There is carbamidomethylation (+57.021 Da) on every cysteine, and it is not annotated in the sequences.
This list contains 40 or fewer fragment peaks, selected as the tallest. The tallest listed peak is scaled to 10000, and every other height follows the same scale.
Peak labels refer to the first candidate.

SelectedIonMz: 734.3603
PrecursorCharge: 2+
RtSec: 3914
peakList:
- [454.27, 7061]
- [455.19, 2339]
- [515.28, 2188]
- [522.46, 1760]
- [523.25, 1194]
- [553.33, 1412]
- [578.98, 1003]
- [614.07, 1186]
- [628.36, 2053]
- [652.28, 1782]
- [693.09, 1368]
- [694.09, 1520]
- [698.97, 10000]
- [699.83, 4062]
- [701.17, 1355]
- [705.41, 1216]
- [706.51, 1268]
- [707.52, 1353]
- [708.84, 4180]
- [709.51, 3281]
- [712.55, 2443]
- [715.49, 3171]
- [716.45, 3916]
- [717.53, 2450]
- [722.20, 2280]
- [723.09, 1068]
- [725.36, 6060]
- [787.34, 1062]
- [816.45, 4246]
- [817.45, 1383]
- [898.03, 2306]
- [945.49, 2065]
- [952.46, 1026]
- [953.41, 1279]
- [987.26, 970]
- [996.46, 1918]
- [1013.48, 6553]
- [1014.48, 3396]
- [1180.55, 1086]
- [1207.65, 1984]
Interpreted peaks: {"515.28": "y4", "628.36": "y5", "715.49": "y6", "816.45": "y7", "945.49": "y8", "1207.65": "y10", "652.28": "b5", "953.41": "b8", "1180.55": "b10", "725.36": "prec-H2O++", "817.45": "y7 isotope"}
Top hit: MEDFETSLQVLR - confident, 99%
PTMs: none | Calculated mass: 1466.7075 Da | Intensity explained: 27% | Cleavages seen: 7 of 11 | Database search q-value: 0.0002 | Observed mass: 1466.706 Da | Order not shown by the fragments: M1-E2, D3-F4, Q9-V10, L11-R12

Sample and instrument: The proteins underwent trypsin digestion. Fragmentation method: CID. Fragments were measured at unit resolution, so match them within 0.5 m/z.